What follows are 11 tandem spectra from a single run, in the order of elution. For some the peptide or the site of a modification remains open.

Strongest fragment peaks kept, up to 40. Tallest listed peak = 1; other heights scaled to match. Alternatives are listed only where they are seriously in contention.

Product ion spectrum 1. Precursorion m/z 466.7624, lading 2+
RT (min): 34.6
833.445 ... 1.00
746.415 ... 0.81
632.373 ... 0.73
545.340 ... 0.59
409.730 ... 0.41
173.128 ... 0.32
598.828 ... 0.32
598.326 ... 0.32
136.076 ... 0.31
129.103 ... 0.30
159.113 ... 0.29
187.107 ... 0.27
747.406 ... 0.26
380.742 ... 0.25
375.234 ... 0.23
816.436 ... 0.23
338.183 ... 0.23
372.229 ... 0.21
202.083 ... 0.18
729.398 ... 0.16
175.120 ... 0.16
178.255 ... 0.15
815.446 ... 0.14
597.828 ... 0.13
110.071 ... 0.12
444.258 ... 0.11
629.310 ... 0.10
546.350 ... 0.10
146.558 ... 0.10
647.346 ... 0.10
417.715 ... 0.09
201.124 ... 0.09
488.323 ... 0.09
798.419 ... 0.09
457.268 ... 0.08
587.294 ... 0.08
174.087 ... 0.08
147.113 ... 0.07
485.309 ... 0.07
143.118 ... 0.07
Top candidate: VSNSGITRV (0.99)
Explained intensity: 45%
Backbone bonds with an ion: 6 of 8
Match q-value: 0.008
Peak identities: 833.445 y8+ | 746.415 y7+ | 632.373 y6+ | 545.340 y5+ | 159.113 a2+ | 187.107 b2+ | 375.234 y3+ | 202.083 internal-SN | 488.323 y4+ | 174.087 internal-SN-CO

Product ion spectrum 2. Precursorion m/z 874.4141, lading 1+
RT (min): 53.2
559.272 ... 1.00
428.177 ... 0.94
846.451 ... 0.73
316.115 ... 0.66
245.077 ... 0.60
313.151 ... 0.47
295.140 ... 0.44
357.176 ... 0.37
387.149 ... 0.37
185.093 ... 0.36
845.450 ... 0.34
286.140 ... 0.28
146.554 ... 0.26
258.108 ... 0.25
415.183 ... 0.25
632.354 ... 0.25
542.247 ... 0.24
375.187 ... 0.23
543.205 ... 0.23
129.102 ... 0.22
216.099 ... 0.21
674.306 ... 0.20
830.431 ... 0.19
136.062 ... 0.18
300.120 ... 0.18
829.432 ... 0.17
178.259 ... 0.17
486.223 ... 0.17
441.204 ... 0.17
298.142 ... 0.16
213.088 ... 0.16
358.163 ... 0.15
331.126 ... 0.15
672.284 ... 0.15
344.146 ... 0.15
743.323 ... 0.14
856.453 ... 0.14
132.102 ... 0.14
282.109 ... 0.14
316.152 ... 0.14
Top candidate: LSDPSQDL (0.80); else SIDPESNI (0.10)
More than one sequence is compatible with the scan.
Peak identities, taking the likeliest candidate: 559.272 y5+ | 357.176 y3-H2O+ | 542.247 y5-NH3+ | 375.187 y3+ | 674.306 y6+ | 743.323 b7+ | 132.102 y1+ | 316.152 b3+

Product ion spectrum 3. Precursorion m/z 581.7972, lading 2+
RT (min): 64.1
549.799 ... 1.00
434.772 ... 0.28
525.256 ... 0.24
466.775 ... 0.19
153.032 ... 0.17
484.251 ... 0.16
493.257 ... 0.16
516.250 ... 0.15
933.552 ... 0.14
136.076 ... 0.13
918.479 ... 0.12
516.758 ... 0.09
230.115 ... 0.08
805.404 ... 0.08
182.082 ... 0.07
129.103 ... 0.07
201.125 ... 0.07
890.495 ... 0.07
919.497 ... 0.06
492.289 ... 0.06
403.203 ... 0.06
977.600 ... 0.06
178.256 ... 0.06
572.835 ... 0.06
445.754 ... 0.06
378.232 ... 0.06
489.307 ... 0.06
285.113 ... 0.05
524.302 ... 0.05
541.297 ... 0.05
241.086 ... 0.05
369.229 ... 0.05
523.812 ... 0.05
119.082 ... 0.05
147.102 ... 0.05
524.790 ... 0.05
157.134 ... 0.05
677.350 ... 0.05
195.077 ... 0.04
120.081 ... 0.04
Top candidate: no peptide assigned

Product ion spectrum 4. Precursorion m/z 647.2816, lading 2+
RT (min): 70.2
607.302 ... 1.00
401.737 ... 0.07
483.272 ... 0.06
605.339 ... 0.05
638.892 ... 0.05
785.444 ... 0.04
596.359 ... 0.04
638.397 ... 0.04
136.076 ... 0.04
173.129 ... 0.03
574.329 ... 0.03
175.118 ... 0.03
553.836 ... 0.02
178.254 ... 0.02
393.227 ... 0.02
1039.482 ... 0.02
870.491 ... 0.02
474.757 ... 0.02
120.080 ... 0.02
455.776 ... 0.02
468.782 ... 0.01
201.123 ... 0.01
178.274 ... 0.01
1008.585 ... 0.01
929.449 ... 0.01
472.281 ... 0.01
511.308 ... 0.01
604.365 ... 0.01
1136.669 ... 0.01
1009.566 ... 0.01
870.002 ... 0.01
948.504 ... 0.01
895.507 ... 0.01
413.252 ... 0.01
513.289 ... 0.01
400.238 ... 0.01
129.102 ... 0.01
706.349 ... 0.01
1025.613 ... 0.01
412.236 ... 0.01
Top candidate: no reliable match

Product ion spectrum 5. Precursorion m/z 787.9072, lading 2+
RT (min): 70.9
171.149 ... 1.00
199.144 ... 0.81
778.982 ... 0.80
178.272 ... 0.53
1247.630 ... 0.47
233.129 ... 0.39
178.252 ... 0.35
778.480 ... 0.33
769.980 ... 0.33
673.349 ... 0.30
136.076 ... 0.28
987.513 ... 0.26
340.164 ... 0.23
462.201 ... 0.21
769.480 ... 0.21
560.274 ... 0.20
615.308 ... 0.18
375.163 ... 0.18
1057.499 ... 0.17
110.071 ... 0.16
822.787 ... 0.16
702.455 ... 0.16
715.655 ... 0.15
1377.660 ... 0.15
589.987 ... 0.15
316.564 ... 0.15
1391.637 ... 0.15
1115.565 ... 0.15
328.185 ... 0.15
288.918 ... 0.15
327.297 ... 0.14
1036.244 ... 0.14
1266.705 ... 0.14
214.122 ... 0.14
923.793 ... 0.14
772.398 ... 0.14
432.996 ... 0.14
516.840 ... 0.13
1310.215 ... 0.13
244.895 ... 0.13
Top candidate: VVEPYNSILTTHTT (0.90)
Explained intensity: 41%
Backbone bonds with an ion: 5 of 13
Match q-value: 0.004
Peak identities: 171.149 a2+ | 199.144 b2+ | 1247.630 y11+ | 673.349 y6+ | 136.076 immonium Y | 987.513 y9+ | 340.164 y3-H2O+ | 462.201 internal-PYNS | 560.274 y5+ | 615.308 y11-H2O++ | 110.071 immonium H | 328.185 b3+

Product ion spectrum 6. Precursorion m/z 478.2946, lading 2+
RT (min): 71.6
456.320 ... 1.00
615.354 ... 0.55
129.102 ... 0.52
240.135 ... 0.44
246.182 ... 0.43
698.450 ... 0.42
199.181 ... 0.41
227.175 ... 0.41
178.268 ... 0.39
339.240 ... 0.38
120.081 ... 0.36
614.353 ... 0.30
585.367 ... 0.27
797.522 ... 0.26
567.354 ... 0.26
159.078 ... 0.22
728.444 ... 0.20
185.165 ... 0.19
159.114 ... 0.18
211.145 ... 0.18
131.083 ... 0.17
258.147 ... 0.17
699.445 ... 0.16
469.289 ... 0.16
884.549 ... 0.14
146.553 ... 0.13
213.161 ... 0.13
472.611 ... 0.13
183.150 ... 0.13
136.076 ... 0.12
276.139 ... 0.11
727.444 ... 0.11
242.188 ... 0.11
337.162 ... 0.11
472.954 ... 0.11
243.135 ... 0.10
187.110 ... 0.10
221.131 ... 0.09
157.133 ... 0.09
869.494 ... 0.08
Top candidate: ASVLEPLKV (0.99)
Explained intensity: 55%
Backbone bonds with an ion: 6 of 8
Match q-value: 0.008
Peak identities: 456.320 y4+ | 240.135 b3-H2O+ | 246.182 y2+ | 698.450 y6+ | 339.240 internal-PLK | 585.367 y5+ | 797.522 y7+ | 567.354 y5-H2O+ | 159.078 b2+ | 185.165 internal-VL-CO | 159.114 internal-SV-CO | 211.145 internal-PL | 131.083 a2+ | 258.147 b3+ | 469.289 precursor-H2O++ | 884.549 y8+ | 213.161 internal-VL | 183.150 internal-PL-CO | 242.188 internal-LK | 243.135 internal-LE | 187.110 internal-SV

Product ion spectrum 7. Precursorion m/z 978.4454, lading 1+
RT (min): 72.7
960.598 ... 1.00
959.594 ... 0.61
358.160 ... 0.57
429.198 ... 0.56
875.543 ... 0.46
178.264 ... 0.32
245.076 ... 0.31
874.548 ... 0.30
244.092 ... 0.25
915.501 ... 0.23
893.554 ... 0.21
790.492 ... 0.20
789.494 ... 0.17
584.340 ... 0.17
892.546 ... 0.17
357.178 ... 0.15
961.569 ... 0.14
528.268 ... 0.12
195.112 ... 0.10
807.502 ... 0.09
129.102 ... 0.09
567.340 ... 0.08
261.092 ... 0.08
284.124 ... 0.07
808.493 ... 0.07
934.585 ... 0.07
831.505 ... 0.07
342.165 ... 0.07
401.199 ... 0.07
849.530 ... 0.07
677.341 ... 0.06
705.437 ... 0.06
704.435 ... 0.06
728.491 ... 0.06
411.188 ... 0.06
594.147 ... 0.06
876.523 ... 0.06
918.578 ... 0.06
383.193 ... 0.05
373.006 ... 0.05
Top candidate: DELAVATEM (0.85)
Explained intensity: 23%
Backbone bonds with an ion: 4 of 8
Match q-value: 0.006
Peak identities: 358.160 b3+ | 429.198 b4+ | 245.076 b2+ | 528.268 b5+ | 261.092 y2-H2O+ | 411.188 b4-H2O+

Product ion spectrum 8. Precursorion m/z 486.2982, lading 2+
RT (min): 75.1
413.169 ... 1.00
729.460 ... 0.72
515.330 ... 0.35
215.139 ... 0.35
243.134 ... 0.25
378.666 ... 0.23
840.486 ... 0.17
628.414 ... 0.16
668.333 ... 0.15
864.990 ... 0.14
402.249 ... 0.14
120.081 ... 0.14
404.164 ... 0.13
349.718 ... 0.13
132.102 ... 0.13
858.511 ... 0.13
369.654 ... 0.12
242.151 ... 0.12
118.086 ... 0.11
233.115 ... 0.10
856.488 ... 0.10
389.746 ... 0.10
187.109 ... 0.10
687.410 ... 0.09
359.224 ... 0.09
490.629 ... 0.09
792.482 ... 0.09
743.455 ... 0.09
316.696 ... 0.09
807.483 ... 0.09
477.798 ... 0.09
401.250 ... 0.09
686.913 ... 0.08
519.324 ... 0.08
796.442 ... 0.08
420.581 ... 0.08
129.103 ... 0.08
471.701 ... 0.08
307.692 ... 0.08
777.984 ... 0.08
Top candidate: LETIINRL (0.35); else LETLLRNI (0.35); else IETLRVQI (0.10)
More than one sequence is compatible with the scan.
Peak identities, taking the likeliest candidate: 729.460 y6+ | 515.330 y4+ | 215.139 a2+ | 243.134 b2+ | 840.486 b7+ | 628.414 y5+ | 402.249 y3+ | 132.102 y1+ | 858.511 y7+

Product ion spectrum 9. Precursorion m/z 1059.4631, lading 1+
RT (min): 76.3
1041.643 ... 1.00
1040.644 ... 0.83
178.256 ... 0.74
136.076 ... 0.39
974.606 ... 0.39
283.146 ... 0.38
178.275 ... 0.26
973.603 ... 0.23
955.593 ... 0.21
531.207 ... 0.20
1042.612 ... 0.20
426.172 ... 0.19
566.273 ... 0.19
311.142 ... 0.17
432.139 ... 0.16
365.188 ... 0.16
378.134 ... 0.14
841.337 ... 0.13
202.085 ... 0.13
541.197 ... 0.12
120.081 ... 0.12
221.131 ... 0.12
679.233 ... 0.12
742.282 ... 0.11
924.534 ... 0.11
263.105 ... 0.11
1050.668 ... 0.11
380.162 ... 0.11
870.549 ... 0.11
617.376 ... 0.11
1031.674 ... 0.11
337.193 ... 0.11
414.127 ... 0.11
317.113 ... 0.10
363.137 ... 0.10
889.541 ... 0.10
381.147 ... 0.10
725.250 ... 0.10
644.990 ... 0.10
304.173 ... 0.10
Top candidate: YFDDSNVSL (0.90)
Explained intensity: 25%
Backbone bonds with an ion: 5 of 8
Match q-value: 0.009
Peak identities: 136.076 immonium Y | 283.146 a2+ | 426.172 b3+ | 311.142 b2+ | 432.139 internal-DDSN | 378.134 internal-FDD | 841.337 b7+ | 541.197 b4+ | 120.081 immonium F | 742.282 b6+ | 317.113 internal-DSN | 725.250 b6-NH3+

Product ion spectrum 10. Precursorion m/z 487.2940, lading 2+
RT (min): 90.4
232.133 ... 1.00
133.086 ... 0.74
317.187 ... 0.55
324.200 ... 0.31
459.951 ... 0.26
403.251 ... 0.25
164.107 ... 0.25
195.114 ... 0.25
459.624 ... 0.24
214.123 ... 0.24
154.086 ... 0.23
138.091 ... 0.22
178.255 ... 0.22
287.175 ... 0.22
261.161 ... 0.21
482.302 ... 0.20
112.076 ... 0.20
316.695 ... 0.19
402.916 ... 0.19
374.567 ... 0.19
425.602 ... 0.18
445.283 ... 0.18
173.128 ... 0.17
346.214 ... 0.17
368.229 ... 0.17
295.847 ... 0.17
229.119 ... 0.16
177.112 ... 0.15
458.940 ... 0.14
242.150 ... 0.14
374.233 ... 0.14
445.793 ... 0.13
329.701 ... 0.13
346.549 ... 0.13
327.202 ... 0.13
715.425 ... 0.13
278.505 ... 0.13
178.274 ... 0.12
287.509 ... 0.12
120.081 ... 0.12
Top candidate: none found

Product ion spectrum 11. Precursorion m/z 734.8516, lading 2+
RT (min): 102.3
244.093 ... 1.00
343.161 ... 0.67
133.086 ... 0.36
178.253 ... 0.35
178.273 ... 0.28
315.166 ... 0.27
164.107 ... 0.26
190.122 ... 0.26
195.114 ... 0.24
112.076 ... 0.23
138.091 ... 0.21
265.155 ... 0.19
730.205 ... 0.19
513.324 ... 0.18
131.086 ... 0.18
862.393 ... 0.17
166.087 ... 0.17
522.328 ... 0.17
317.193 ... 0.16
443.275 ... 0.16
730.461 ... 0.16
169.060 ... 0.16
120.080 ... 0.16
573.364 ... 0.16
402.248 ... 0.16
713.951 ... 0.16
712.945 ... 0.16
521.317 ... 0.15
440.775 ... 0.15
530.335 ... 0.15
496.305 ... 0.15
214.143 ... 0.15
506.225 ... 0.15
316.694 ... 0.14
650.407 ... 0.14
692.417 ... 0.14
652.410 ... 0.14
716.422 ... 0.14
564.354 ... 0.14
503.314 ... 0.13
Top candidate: [Acetyl]-SGGVYGGDEVGALVF (0.90)
Explained intensity: 32%
Backbone bonds with an ion: 5 of 14
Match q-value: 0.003
Peak identities: 244.093 b3+ | 343.161 b4+ | 315.166 a4+ | 265.155 y2+ | 166.087 y1+ | 169.060 b2-H2O+ | 120.080 immonium F | 506.225 b5+

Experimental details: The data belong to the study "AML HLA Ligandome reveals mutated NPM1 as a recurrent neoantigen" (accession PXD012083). The sample originates from Homo sapiens. The study profiles HLA class I and class II (HLA-DR) ligandomes of primary acute myeloid leukemia tumor samples and two AML cell lines to look for endogenous neoantigens from recurrent shared mutations such as NPM1. Thirteen patient PBMC samples were each measured three times with complementary acquisition methods on an Orbitrap Elite, and the cell lines were measured on a Fusion Lumos. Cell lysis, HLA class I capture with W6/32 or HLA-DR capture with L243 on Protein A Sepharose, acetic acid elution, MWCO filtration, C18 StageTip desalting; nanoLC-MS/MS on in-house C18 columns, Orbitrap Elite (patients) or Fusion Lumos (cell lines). Conditions of this sample: clinical group: acute myeloid leukemia; extract: HLA-bound peptides (immunoprecipitation). Enzyme: none (no digestion step). MS/MS fragmentation: HCD.